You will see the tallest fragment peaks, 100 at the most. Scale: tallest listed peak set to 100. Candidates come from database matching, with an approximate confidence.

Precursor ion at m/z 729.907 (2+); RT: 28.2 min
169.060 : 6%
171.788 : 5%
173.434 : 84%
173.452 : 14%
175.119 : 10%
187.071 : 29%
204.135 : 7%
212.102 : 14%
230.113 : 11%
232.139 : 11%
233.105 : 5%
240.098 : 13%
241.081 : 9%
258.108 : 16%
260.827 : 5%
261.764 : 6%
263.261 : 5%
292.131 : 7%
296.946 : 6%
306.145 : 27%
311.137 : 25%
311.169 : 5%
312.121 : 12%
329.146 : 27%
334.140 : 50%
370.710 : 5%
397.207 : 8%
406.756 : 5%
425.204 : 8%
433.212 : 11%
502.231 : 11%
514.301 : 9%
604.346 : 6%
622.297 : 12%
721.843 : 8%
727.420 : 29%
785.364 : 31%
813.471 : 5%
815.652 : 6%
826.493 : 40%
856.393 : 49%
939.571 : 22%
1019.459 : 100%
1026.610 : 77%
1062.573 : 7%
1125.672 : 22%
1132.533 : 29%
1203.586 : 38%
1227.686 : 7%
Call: (ac)-SGFVSIVGRPNVGK (0.85)
PTMs: acetylation on the N-terminus
Chemical formula: C65H107N19O19
Matched intensity: 36%
Bonds covered: 8 of 13
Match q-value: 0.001
Protein: GTPase Era (era, Q182C3)
Order not fixed by the main ion series: S1-G2, G8-R9, P10-V12, G13-K14
Marked peaks: y2 = 204.135, y5 = 514.301, y7 = 727.420, y8 = 826.493, y9 = 939.571, y10 = 1026.610, y11 = 1125.672, b2 = 187.071, b3 = 334.140, b4 = 433.212, b2-18 = 169.060, b5-18 = 502.231, a3 = 306.145, internal PNV = 311.169

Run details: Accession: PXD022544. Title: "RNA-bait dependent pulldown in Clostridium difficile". The biological source of the sample is Clostridioides difficile 630. Recorded for this sample: strain: 630; material: cell lysate; extract: RNA-bait pull-down eluate (streptavidin beads). Digested with trypsin. Instrument and fragmentation method: Orbitrap Fusion, HCD.